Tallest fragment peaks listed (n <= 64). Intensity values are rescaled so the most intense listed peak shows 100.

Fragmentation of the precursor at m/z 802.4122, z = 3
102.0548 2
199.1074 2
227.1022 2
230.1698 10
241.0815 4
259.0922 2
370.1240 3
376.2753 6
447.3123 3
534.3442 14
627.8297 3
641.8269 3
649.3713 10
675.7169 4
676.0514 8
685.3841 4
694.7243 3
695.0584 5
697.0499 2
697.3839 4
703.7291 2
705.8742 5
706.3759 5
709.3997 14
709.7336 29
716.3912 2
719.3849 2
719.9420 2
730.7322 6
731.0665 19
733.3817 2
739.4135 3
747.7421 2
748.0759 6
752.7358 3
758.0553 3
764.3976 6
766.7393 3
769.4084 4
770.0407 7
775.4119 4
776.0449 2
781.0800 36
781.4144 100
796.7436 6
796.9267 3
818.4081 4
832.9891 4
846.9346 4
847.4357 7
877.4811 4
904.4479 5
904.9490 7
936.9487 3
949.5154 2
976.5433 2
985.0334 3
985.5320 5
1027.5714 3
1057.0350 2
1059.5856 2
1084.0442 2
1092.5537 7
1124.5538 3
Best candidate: [TMT6plex]-DTPPK[Succinyl]REEM[Oxidation]VLDDSAK[TMT6plex] (35%)
Measured neutral mass: 2404.215 Da
Fragment matches:
* 781.0800 = prec-CH4SO 3+
* 534.3442 = y_3
* 649.3713 = y_4
* 230.1698 = intact tag
* 376.2753 = y_1
* 764.3976 = y_5
* 796.7436 = prec-NH3 3+
* 877.4811 = y_6
* 641.8269 = b_8 2+
* 447.3123 = y_2
* 1059.5856 = y_8-CH4SO
* 976.5433 = y_7
* 102.0548 = immonium E

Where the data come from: Biological source: Mus musculus. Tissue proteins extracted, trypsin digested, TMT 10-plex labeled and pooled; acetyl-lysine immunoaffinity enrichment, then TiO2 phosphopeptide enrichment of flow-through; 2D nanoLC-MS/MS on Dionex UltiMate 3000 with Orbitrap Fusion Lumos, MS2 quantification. Sample conditions: strain: C57BL/6J; material: quadriceps muscle; extract: TiO2 phosphopeptide enrichment (acetyl-lysine flow-through); sex: female; mixed groups: young, aged, aged + Corylin, pooled reference. The digestion used trypsin. Spectra were acquired on Orbitrap Fusion Lumos.